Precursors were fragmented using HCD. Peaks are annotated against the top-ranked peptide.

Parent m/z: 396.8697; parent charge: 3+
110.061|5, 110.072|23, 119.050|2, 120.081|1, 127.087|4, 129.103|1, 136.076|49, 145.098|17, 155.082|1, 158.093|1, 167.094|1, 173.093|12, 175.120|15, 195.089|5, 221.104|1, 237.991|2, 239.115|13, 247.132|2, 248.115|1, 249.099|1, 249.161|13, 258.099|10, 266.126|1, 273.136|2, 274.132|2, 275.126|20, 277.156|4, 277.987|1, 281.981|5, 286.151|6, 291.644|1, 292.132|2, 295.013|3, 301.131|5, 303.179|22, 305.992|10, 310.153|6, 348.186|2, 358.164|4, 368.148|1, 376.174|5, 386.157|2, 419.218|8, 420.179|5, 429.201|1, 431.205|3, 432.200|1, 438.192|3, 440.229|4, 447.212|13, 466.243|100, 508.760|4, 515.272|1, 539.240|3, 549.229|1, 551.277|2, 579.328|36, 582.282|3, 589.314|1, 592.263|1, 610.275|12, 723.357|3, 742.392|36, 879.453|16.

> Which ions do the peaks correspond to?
{"y1 +R": 175.120, "y2 +Q": 303.179, "y3 +Y": 466.243, "y4 +L": 579.328, "y5 +Y": 742.392, "y6 +H": 879.453, "y6²⁺": 440.229, "y7²⁺ +H": 508.760, "b2 +AT": 173.093, "b3 +H": 310.153, "b4 +H": 447.212, "b5 +Y": 610.275, "b6 +L": 723.357, "y1-NH3": 158.093, "y2-NH3": 286.151, "b2-H2O": 155.082, "b4-H2O": 429.201, "b5-H2O": 592.263, "a2": 145.098, "a4": 419.218, "a5": 582.282, "int. TH-H2O": 221.104, "int. TH": 239.115, "int. HH-CO": 247.132, "int. YL-CO": 249.161, "int. HY-CO": 273.136, "int. HH": 275.126, "int. YL": 277.156, "int. YQ": 292.132, "int. HY": 301.131, "int. THH-H2O": 358.164, "int. THH": 376.174, "int. HHY": 438.192, "int. THHY": 539.240, "int. HHYL": 551.277, "immonium H": 110.072, "immonium Y": 136.076}

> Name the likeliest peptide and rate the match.
ATHHYLYQR (confident, 99%)

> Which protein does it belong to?
Metal transporter CNNM3 (CNNM3, Q8NE01), residues 543 to 551.

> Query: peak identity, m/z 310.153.
Ion b3 is the peak at m/z 310.153: the first 3 residues (ATH), charge 1+.